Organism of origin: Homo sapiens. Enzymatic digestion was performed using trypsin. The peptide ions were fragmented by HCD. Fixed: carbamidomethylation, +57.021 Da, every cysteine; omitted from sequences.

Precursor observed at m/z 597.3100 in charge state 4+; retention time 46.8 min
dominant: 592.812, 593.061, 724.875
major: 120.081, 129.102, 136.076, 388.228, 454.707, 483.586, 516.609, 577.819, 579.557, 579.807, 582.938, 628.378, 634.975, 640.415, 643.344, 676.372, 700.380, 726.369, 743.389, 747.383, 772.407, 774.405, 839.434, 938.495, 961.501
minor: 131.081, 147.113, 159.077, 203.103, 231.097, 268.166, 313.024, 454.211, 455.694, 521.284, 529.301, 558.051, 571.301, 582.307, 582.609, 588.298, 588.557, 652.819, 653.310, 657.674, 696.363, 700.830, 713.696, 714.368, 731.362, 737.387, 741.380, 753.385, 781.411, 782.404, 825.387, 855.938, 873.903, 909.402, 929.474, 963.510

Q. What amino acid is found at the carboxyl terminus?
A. Residue: lysine (K).

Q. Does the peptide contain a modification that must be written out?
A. No, none.

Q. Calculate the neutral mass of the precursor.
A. 2385.211 Da, found by subtracting 1.00728 from the m/z and multiplying the difference by 4.

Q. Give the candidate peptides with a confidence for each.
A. ASEKIFYVYMKRKYEAMTK (prob. 0.90)

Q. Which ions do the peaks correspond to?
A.
120.081  imm F
129.102  y1-H2O
131.081  a2
136.076  imm Y
147.113  y1
159.077  b2
483.586  y11^3+
516.609  y12^3+
529.301  b5
577.819  y9^2+
579.557  y18^4+
579.807  y18^4+ isotope
592.812  prec-H2O^4+
593.061  prec-NH3^4+
643.344  y10^2+
657.674  y15^3+
676.372  b6
700.380  y16^3+
713.696  b17^3+
724.875  y11^2+
743.389  y17^3+
747.383  b18^3+
772.407  y18^3+
774.405  y12^2+
839.434  b7
855.938  y13^2+
929.474  y14^2+
938.495  b8